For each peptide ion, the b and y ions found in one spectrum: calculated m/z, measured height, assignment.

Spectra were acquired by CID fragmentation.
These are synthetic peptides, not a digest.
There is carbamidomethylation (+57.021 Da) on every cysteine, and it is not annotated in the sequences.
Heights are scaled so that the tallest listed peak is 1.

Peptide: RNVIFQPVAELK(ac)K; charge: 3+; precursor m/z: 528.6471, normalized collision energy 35
242.156 0.02 [b4²⁺]
315.690 0.20 [b5²⁺]
317.218 0.02 [y2]
365.229 0.07 [y6²⁺]
370.220 0.04 [b3]
379.719 0.48 [b6²⁺]
413.755 1.00 [y7²⁺]
428.245 0.09 [b7²⁺]
430.302 0.04 [y3]
477.780 0.42 [b8²⁺]
483.304 0.46 [b4]
513.298 0.15 [b9²⁺]
551.319 0.04 [y9²⁺]
559.345 0.10 [y4]
577.819 0.05 [b10²⁺]
607.861 0.01 [y10²⁺]
630.382 0.47 [y5]
634.362 0.03 [b11²⁺]
719.414 0.09 [b12²⁺]
729.451 0.04 [y6]
758.431 0.50 [b6]
826.503 0.85 [y7]
954.562 0.02 [y8]

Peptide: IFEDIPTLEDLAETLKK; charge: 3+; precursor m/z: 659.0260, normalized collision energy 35
261.160 0.07 [b2]
390.202 0.01 [b3]
505.229 0.02 [b4]
618.313 0.02 [b5]
679.382 0.17 [y12²⁺]
735.924 0.06 [y13²⁺]
793.438 0.19 [y14²⁺]
857.959 1.00 [y15²⁺]
931.493 0.22 [y16²⁺]

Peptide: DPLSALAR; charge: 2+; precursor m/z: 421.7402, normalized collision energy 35
175.119 0.06 [y1]
213.087 0.11 [b2]
246.156 0.14 [y2]
315.700 0.16 [y6²⁺]
326.171 0.44 [b3]
359.240 0.25 [y3]
364.227 0.19 [y7²⁺]
413.203 0.38 [b4]
430.277 0.48 [y4]
484.240 0.06 [b5]
517.309 1.00 [y5]
597.324 0.11 [b6]
630.393 0.26 [y6]
668.361 0.04 [b7]